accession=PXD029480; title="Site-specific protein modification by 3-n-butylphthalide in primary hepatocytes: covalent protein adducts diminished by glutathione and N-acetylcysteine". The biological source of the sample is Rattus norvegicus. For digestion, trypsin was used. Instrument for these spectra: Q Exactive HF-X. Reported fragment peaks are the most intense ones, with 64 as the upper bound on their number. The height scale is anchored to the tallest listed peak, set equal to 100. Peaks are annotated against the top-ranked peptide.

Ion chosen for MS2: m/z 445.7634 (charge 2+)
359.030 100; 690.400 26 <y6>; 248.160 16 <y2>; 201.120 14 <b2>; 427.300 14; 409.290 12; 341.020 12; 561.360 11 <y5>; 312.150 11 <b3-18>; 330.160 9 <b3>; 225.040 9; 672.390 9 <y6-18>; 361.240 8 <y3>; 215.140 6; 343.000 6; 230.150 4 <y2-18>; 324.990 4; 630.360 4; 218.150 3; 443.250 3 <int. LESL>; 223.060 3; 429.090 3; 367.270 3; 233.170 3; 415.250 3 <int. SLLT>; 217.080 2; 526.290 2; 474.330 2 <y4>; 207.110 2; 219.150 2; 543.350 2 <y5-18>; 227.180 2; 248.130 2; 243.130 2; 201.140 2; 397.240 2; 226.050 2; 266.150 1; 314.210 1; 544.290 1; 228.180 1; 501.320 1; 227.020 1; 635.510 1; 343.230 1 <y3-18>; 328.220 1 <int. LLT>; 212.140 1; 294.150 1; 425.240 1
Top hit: SLESLLTK
Conf.: firm
Lower-ranked matches: none
Modifications: none; Elemental formula: C39H71N9O14; Monoisotopic mass: 889.5120 Da; Precursor mass error: +0.2 ppm; Intensity explained: 36%; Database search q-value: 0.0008; Organism: Rattus norvegicus; Precursor neutral mass: 889.512 Da; Termini: one end was not made by the enzyme; Order taken from the database: S1-L2, T7-K8